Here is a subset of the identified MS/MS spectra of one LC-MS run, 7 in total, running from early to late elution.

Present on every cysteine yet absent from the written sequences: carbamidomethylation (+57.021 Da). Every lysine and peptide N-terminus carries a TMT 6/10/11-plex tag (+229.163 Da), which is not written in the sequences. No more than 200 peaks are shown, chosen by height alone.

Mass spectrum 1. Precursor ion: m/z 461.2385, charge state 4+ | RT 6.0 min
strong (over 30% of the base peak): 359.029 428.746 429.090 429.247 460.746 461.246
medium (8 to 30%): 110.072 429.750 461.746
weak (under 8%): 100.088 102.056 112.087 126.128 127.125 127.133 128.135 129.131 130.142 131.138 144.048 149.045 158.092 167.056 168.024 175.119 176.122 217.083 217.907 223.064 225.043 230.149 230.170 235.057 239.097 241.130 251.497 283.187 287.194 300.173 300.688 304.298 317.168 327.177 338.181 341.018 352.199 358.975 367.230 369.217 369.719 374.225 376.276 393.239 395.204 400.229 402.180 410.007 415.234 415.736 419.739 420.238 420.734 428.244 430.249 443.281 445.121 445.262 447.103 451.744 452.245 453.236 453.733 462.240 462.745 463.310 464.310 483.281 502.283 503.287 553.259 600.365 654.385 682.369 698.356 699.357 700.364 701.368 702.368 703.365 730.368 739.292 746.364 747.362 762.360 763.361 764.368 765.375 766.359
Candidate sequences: {"HHEDEIDHHSK": "90%"}
Modifications: only the fixed ones | Matched intensity: 10% | Cleavages seen: 6 of 10
Fragment ions:
  376.28 y1 +K
  463.31 y2 +S
  600.37 y3 +H
  300.69 y3++
  369.22 y4++ +H
  367.23 b1 +H
  317.17 b3++ +HE
  553.26 b7++
  102.06 E immonium
  110.07 H immonium
  230.17 cleaved tag
  126.13 reporter ion
  127.13 reporter ion
  127.13 reporter ion
  128.14 reporter ion
  129.13 reporter ion
  130.14 reporter ion
  131.14 reporter ion
  369.72 y4++ iso1
  464.31 y2 iso1

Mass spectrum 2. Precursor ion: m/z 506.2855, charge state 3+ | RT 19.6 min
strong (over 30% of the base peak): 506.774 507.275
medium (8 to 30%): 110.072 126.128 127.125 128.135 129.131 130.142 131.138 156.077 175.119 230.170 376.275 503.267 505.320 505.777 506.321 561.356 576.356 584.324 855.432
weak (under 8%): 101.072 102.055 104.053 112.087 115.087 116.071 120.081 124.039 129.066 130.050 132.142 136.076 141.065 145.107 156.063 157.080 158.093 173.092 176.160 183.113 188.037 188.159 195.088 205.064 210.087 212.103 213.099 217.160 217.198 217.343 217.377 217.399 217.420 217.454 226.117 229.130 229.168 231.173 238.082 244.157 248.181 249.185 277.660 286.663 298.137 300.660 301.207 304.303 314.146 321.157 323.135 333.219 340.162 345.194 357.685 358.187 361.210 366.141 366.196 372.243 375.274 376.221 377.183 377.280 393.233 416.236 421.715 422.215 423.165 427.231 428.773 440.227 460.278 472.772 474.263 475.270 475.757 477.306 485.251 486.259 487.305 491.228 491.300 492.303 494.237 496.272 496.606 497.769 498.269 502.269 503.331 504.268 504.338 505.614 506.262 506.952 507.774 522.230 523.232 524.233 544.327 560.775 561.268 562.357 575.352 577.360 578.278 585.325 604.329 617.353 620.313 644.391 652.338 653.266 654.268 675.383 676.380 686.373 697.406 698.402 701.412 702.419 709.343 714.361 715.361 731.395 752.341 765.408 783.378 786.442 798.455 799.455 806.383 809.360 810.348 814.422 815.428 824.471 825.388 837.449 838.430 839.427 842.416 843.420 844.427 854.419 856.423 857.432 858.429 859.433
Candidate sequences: {"DASPNQVAEK": "99%"}
Modifications: only the fixed ones | Matched intensity: 32% | Cleavages seen: 7 of 9
Fragment ions:
  376.28 y1 +K
  576.36 y3 +AE
  345.19 b1 +D
  416.24 b2 +A
  503.27 b3 +S
  714.36 b5 +PN
  842.42 b6 +Q
  487.31 y2-H2O
  244.16 y2-H2O++
  485.25 b3-H2O
  825.39 b6-NH3
  475.27 a3
  814.42 a6
  340.16 int PNQ
  101.07 Q immonium
  102.06 E immonium
  230.17 cleaved tag
  126.13 reporter ion
  127.13 reporter ion
  128.14 reporter ion
  129.13 reporter ion
  130.14 reporter ion
  131.14 reporter ion
  132.14 reporter ion iso1
  231.17 cleaved tag iso1
  377.28 y1 iso1
  504.27 b3 iso1
  577.36 y3 iso1
  715.36 b5 iso1
  815.43 a6 iso1
  843.42 b6 iso1
  844.43 b6 iso2

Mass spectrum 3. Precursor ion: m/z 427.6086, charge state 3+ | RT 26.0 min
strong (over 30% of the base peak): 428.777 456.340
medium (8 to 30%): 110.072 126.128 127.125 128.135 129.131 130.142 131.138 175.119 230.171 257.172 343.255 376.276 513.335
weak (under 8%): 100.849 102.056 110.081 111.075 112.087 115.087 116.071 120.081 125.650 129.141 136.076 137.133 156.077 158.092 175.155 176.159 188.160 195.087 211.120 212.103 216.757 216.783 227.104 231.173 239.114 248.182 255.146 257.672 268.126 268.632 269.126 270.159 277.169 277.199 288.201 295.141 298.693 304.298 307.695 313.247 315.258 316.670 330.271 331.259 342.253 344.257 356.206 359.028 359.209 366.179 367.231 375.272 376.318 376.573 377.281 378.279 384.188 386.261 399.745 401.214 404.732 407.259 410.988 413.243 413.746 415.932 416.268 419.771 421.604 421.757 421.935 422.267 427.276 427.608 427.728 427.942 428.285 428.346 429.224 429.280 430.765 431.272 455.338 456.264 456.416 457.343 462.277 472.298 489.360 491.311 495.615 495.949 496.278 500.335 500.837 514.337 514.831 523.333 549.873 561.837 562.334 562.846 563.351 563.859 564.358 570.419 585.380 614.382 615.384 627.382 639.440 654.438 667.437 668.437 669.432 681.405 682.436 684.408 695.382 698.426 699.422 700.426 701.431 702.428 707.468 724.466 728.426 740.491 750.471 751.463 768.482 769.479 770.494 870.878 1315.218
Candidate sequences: {"LLPNTHK": "99%"}
Modifications: only the fixed ones | Matched intensity: 51% | Cleavages seen: 6 of 6
Fragment ions:
  376.28 y1 +K
  513.34 y2 +H
  257.17 y2++
  614.38 y3 +T
  307.70 y3++
  728.43 y4 +N
  413.24 y5++ +P
  343.26 b1 +L
  456.34 b2 +L
  667.44 b4 +PN
  768.48 b5 +T
  298.69 y3-H2O++
  356.21 y4-NH3++
  404.73 y5-NH3++
  750.47 b5-H2O
  751.46 b5-NH3
  315.26 a1
  639.44 a4
  740.49 a5
  421.60 prec-H2O+++
  421.94 prec-NH3+++
  427.61 prec+++
  211.12 int TH-CO
  212.10 int PN
  239.11 int TH
  110.07 H immonium
  230.17 cleaved tag
  126.13 reporter ion
  127.13 reporter ion
  128.14 reporter ion
  129.13 reporter ion
  129.14 reporter ion
  130.14 reporter ion
  131.14 reporter ion
  111.08 H immonium iso1
  231.17 cleaved tag iso1
  257.67 y2++ iso1
  344.26 b1 iso1
  377.28 y1 iso1
  413.75 y5++ iso1
  422.27 prec-NH3+++ iso1
  427.94 prec+++ iso1
  457.34 b2 iso1
  514.34 y2 iso1
  615.38 y3 iso1
  668.44 b4 iso1
  769.48 b5 iso1

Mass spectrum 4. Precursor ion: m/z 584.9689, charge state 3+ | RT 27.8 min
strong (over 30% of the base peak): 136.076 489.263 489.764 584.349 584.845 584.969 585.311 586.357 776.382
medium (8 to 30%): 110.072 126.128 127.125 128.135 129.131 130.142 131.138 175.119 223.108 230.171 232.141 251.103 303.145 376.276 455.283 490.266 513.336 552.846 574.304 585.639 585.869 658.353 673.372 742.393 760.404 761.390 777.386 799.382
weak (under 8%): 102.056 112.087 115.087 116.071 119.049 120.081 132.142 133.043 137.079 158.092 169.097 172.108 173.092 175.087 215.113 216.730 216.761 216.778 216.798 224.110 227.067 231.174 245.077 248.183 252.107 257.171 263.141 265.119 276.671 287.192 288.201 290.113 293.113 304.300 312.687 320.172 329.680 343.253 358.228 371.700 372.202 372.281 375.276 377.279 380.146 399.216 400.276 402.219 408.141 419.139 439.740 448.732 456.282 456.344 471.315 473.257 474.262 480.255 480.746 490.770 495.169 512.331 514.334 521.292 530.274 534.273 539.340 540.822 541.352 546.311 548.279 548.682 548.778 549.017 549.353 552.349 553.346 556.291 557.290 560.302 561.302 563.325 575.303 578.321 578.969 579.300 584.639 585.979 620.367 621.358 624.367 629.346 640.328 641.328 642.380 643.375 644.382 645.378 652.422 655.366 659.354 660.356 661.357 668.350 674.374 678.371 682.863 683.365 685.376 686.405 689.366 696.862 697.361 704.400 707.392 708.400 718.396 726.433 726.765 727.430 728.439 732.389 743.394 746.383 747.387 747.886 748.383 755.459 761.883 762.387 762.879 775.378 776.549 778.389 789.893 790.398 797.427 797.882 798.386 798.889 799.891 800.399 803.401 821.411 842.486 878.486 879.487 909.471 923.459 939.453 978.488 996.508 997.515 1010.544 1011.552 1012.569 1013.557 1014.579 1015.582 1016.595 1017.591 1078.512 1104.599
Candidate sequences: {"GLCTDYRPSLEGR": "99%"}
Modifications: only the fixed ones | Matched intensity: 47% | Cleavages seen: 10 of 12
Fragment ions:
  175.12 y1 +R
  232.14 y2 +G
  658.35 y6
  329.68 y6++
  489.26 y8++ +YR
  287.19 b1 +G
  400.28 b2 +L
  560.30 b3 +C
  661.36 b4 +T
  776.38 b5 +D
  939.45 b6 +Y
  548.28 b7++ +R
  696.86 b10++ +PSL
  761.39 b11++ +E
  789.89 b12++ +G
  158.09 y1-NH3
  215.11 y2-NH3
  797.43 y7-NH3
  399.22 y7-NH3++
  480.26 y8-H2O++
  480.75 y8-NH3++
  1078.51 b7-NH3
  372.28 a2
  748.38 a5
  578.97 prec-H2O+++
  584.97 prec+++
  320.17 int YR
  380.15 int TDY
  102.06 E immonium
  112.09 R-NH3 immonium
  133.04 C(cam) immonium
  136.08 Y immonium
  230.17 cleaved tag
  126.13 reporter ion
  127.13 reporter ion
  128.14 reporter ion
  129.13 reporter ion
  130.14 reporter ion
  131.14 reporter ion
  132.14 reporter ion iso1
  137.08 Y immonium iso1
  231.17 cleaved tag iso1
  489.76 y8++ iso1
  490.27 y8++ iso2
  490.77 y8++ iso3
  548.78 b7++ iso1
  561.30 b3 iso1
  579.30 prec-H2O+++ iso1
  659.35 y6 iso1
  660.36 y6 iso2
  697.36 b10++ iso1
  777.39 b5 iso1
  778.39 b5 iso2
  790.40 b12++ iso1

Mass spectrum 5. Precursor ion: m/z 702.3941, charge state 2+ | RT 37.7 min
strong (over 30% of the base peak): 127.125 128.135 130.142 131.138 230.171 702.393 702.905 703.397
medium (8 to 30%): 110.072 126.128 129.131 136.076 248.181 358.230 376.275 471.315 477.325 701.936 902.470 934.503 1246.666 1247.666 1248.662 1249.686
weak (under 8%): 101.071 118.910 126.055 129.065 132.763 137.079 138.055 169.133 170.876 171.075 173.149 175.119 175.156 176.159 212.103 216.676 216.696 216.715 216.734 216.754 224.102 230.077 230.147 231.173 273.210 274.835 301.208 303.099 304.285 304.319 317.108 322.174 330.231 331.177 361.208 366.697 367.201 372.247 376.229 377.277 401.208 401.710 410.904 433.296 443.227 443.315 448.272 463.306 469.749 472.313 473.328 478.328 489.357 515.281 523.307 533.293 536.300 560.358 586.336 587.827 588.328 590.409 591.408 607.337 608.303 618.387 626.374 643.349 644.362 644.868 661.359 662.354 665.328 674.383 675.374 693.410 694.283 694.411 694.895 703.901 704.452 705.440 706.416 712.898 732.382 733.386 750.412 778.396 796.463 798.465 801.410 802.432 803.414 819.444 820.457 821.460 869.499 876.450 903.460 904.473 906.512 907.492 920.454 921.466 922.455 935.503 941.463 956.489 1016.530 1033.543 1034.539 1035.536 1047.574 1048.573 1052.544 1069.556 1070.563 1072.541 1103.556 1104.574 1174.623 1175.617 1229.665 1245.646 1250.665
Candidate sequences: {"AFCGIYSK": "99%"}
Modifications: only the fixed ones | Matched intensity: 31% | Cleavages seen: 7 of 7
Fragment ions:
  376.28 y1 +K
  463.31 y2 +S
  626.37 y3 +Y
  796.46 y5 +GI
  956.49 y6 +C
  1103.56 y7 +F
  301.21 b1 +A
  448.27 b2 +F
  608.30 b3 +C
  665.33 b4 +G
  778.40 b5 +I
  941.46 b6 +Y
  469.75 y6-H2O++
  273.21 a1
  750.41 a5
  136.08 Y immonium
  230.17 cleaved tag
  126.13 reporter ion
  127.13 reporter ion
  128.14 reporter ion
  129.13 reporter ion
  130.14 reporter ion
  131.14 reporter ion
  137.08 Y immonium iso1
  231.17 cleaved tag iso1
  377.28 y1 iso1

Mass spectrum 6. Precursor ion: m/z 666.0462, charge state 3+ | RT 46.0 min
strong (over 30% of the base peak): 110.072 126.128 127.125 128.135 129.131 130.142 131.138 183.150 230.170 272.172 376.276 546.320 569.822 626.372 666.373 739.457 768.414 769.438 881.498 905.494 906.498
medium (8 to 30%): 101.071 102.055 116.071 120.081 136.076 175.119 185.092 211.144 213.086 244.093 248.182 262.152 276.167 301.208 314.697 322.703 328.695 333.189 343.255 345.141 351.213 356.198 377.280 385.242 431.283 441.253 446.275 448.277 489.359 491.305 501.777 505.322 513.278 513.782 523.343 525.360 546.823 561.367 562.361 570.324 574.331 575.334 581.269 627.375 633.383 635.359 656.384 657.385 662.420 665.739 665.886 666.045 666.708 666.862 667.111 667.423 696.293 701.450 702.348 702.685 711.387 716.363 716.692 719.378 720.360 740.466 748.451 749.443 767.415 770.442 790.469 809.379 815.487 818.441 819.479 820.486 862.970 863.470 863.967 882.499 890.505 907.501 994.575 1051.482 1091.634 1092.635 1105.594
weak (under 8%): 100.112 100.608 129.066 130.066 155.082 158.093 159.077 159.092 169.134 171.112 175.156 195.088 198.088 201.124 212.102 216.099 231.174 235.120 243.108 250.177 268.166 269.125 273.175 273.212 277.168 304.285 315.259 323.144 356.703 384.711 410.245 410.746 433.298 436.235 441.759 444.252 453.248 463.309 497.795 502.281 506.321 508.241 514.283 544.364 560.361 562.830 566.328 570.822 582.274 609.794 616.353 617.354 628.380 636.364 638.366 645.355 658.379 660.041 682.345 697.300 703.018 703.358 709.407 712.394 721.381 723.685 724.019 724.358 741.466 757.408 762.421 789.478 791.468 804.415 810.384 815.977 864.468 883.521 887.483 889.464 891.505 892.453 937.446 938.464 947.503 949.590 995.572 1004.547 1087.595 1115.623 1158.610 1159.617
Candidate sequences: {"AFLTGADPILGHQLSAR": "99%"}
Modifications: only the fixed ones | Matched intensity: 42% | Cleavages seen: 13 of 16
Fragment ions:
  175.12 y1 +R
  333.19 y3 +SA
  446.28 y4 +L
  574.33 y5 +Q
  711.39 y6 +H
  356.20 y6++
  768.41 y7 +G
  384.71 y7++
  881.50 y8 +L
  441.25 y8++
  994.58 y9 +I
  497.80 y9++
  1091.63 y10 +P
  546.32 y10++
  301.21 b1 +A
  448.28 b2 +F
  561.37 b3 +L
  790.47 b6 +TGA
  905.49 b7 +D
  1115.62 b9 +PI
  158.09 y1-NH3
  887.48 b7-H2O
  767.42 b13-NH3++
  273.21 a1
  660.04 prec-H2O+++
  666.05 prec+++
  244.09 int GAD
  323.14 int GHQ
  345.14 int TGAD
  436.24 int LGHQ
  101.07 Q immonium
  110.07 H immonium
  120.08 F immonium
  230.17 cleaved tag
  126.13 reporter ion
  127.13 reporter ion
  128.14 reporter ion
  129.13 reporter ion
  130.14 reporter ion
  131.14 reporter ion
  231.17 cleaved tag iso1
  356.70 y6++ iso1
  546.82 y10++ iso1
  575.33 y5 iso1
  712.39 y6 iso1
  791.47 b6 iso1
  882.50 y8 iso1
  906.50 b7 iso1
  907.50 b7 iso2
  995.57 y9 iso1
  1092.64 y10 iso1

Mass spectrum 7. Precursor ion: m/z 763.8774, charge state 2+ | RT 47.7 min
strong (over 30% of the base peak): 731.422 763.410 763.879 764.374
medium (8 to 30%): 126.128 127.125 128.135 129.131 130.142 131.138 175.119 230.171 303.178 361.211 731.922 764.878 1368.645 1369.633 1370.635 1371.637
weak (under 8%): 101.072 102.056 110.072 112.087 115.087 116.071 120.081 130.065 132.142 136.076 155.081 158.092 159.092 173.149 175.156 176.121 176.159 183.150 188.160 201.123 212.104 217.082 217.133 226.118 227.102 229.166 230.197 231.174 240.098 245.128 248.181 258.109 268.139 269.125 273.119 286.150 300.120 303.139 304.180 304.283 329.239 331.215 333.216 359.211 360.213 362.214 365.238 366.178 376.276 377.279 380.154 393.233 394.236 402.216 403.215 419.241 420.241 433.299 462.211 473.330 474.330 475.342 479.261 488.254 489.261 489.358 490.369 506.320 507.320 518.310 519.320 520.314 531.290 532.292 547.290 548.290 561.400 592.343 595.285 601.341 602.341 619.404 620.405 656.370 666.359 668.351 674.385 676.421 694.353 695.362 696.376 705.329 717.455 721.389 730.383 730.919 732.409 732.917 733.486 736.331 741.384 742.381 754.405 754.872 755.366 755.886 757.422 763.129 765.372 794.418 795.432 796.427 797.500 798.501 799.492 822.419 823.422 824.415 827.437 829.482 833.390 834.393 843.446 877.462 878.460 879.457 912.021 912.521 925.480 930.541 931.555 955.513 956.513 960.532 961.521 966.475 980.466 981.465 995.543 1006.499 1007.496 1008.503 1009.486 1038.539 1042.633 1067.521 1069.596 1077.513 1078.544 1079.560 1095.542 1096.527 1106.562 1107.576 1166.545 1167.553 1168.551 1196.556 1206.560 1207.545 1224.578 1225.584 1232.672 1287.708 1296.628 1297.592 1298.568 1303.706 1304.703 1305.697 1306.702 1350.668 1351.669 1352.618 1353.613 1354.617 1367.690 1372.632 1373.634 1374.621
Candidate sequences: {"MWFQWSEQR": "99%"}
Modifications: only the fixed ones | Matched intensity: 57% | Cleavages seen: 8 of 8
Fragment ions:
  175.12 y1 +R
  303.18 y2 +Q
  705.33 y5 +WSE
  833.39 y6 +Q
  980.47 y7 +F
  1166.55 y8 +W
  361.21 b1 +M
  547.29 b2 +W
  694.35 b3 +F
  822.42 b4 +Q
  1008.50 b5 +W
  1095.54 b6 +S
  1224.58 b7 +E
  1352.62 b8 +Q
  158.09 y1-NH3
  286.15 y2-NH3
  1077.51 b6-H2O
  1206.56 b7-H2O
  1207.55 b7-NH3
  333.22 a1
  666.36 a3
  794.42 a4
  754.87 prec-H2O++
  763.88 prec++
  462.21 int WFQ
  101.07 Q immonium
  102.06 E immonium
  112.09 R-NH3 immonium
  120.08 F immonium
  159.09 W immonium
  230.17 cleaved tag
  126.13 reporter ion
  127.13 reporter ion
  128.14 reporter ion
  129.13 reporter ion
  130.14 reporter ion
  131.14 reporter ion
  132.14 reporter ion iso1
  176.12 y1 iso1
  231.17 cleaved tag iso1
  304.18 y2 iso1
  362.21 b1 iso1
  548.29 b2 iso1
  695.36 b3 iso1
  755.37 prec-H2O++ iso1
  764.37 prec++ iso1
  764.88 prec++ iso2
  823.42 b4 iso1
  834.39 y6 iso1
  981.47 y7 iso1
  1167.55 y8 iso1
  1168.55 y8 iso2
  1225.58 b7 iso1
  1353.61 b8 iso1
  1354.62 b8 iso2

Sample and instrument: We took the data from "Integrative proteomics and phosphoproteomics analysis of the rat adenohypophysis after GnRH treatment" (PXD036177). The sample derives from Rattus norvegicus. Sample details: material: adenohypophysis; multiplexed conditions: negative control and GnRH (gonadorelin) treated. Protease for the digest: trypsin. The measurements used Q Exactive HF as the mass spectrometer and HCD for fragmentation.